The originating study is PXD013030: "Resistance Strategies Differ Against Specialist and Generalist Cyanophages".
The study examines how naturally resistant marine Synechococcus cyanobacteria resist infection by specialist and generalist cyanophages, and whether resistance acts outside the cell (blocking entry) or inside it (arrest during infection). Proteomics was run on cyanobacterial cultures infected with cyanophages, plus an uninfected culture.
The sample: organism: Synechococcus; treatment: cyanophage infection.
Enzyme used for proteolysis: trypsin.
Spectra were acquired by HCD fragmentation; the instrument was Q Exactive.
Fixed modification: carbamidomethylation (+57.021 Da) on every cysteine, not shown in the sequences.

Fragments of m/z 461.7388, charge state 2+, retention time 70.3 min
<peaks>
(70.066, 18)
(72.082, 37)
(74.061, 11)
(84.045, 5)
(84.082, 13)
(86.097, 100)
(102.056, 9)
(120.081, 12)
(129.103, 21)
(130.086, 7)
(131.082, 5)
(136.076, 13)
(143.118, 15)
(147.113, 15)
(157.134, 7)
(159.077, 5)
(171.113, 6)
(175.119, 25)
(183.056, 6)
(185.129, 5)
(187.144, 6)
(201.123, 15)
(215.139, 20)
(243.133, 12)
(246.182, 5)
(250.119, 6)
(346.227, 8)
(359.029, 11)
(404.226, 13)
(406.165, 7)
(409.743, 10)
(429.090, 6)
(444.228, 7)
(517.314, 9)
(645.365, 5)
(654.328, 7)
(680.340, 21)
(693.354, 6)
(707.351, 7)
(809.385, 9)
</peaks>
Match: LEM[Dioxidation]LGTAR, probable
Intensity explained: 52% | Bond coverage: 5 of 7 | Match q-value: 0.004 | Measured neutral mass: 921.463 Da | Order not fixed by the main ion series: G5-A7
Ions assigned: 175.119 -> y1 +R | 404.226 -> y4 +GTA | 517.314 -> y5 +L | 680.340 -> y6 +M[Dioxidation] | 809.385 -> y7 +E | 243.133 -> b2 +LE | 406.165 -> b3 +M[Dioxidation] | 215.139 -> a2 | 131.082 -> int. GT-CO | 143.118 -> int. LG-CO | 159.077 -> int. GT | 171.113 -> int. LG | 74.061 -> immonium T | 84.045 -> immonium E-H2O | 86.097 -> immonium L/I | 102.056 -> immonium E